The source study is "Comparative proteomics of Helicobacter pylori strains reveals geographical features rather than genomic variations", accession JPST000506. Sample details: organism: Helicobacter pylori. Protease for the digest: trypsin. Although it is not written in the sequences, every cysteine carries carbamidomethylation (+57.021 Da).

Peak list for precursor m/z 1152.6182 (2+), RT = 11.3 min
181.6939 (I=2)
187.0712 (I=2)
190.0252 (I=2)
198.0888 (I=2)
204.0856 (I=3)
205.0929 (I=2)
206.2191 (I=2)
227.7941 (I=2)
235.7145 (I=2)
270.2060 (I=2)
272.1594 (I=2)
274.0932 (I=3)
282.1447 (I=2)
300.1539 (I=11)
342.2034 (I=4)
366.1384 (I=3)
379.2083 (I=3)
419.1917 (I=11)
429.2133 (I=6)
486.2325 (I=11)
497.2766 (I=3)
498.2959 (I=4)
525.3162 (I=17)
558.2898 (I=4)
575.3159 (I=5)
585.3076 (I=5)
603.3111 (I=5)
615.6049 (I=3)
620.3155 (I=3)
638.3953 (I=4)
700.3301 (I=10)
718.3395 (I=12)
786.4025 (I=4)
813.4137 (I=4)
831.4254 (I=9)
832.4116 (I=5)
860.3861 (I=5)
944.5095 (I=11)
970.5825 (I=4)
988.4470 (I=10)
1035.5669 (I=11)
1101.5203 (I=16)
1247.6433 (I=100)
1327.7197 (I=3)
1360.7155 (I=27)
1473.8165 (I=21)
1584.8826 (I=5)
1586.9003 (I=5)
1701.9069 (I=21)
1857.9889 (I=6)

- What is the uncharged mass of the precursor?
  Neutral mass = 2 × (m/z − 1.00728) = 2303.222 Da.

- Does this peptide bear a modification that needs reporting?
  None to report.

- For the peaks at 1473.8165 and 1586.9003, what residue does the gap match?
  The two peaks differ by 113.0838; this matches leucine or isoleucine (L/I), residue mass 113.0841.

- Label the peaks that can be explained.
    187.0712 b2
  272.1594 a3
  282.1447 b3-H2O
  300.1539 b3
  342.2034 DIL internal
  379.2083 LHQ internal
  419.1917 FGVD internal
  429.2133 b4-H2O
  486.2325 b5-H2O
  525.3162 y4
  575.3159 a6
  585.3076 b6-H2O
  603.3111 b6
  638.3953 y5
  700.3301 b7-H2O
  718.3395 b7
  813.4137 b8-H2O
  831.4254 b8
  944.5095 b9
  1035.5669 y8
  1247.6433 y10
  1360.7155 y11
  1473.8165 y12
  1586.9003 y13
  1701.9069 y14
  1857.9889 y16

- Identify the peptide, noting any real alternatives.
  EGLFGVDILIPDFSYLHQIK
Match confidence: 99%

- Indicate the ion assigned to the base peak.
  That's y10 at m/z 1247.6433, in other words the last 10 residues (PDFSYLHQIK), charge 1+.